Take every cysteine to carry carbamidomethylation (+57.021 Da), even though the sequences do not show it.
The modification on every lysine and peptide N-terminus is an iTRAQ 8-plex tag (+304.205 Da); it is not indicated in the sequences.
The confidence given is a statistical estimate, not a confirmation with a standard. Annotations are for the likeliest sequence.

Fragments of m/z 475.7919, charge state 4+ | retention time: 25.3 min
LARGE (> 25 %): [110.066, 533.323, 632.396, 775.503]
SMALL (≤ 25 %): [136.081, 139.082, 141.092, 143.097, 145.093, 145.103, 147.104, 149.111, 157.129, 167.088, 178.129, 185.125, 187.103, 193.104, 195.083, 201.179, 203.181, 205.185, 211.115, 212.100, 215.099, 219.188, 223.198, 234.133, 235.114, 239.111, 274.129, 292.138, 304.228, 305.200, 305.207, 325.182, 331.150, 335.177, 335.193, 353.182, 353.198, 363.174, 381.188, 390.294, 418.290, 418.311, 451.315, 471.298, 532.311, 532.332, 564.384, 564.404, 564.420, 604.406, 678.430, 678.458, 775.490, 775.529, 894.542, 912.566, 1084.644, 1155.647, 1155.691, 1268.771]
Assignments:
- 451.315: y(1)
- 564.404: y(2)
- 678.458: y(3)
- 775.503: y(4)
- 912.566: y(5)
- 1084.644: y(7)
- 1155.691: y(8)
- 1268.771: y(9)
- 418.290: b(1)
- 533.323: b(2)
- 632.396: b(3)
- 390.294: a(1)
- 604.406: a(3)
- 471.298: parent-H2O++++
- 381.188: int. AATH
Matches:
1. LDVLAATHPNLK [secure]
Monoisotopic mass: 1899.1403 Da
Precursor error: -1.0 ppm
Explained intensity: 47%
Backbone bonds with an ion: 10 of 11
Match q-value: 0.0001
Protein: NADH-cytochrome b5 reductase (Ahy_B10g100658, A0A444WXE2)
Protein positions: 245-256
Protein's organism: Arachis hypogaea
Measured neutral mass: 1899.138 Da

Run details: Source species: Arachis hypogaea. Sample conditions: run type: fraction series; material: shell; extract: high-pH reversed-phase peptide fraction; itraq channels: mixed treatment conditions. Digest: trypsin. The instrument used was TripleTOF 5600.